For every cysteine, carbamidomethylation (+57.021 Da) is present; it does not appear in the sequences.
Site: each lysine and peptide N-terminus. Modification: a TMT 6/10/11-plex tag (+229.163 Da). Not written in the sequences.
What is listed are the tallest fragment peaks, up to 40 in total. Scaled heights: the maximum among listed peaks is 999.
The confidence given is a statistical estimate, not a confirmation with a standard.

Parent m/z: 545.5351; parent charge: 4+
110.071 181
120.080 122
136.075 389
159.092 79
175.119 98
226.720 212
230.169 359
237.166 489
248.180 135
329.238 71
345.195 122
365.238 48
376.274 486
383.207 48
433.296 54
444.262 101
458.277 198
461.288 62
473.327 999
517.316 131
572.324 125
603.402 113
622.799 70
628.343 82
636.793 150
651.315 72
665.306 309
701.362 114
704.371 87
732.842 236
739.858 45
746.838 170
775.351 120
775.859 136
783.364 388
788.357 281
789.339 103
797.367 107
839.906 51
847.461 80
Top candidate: DVQEASVYEGYTLPK plus a sodium ion in place of a proton (+21.982 Da), site not determined
How sure: 90%
Observed mass: 2178.111 Da
Fragment annotation:
376.274  y1
473.327  y2
237.166  y2++
704.371  y10++
345.195  b1
444.262  b2
572.324  b3
701.362  b4
136.075  immonium Y
230.169  intact tag

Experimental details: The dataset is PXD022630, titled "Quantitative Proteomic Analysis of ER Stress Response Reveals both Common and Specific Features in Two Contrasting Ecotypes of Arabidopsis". The specimen is from Arabidopsis thaliana. Conditions of this sample: material: whole seedlings. Digestion: trypsin. Fragmentation was carried out by HCD, with Q Exactive as the instrument.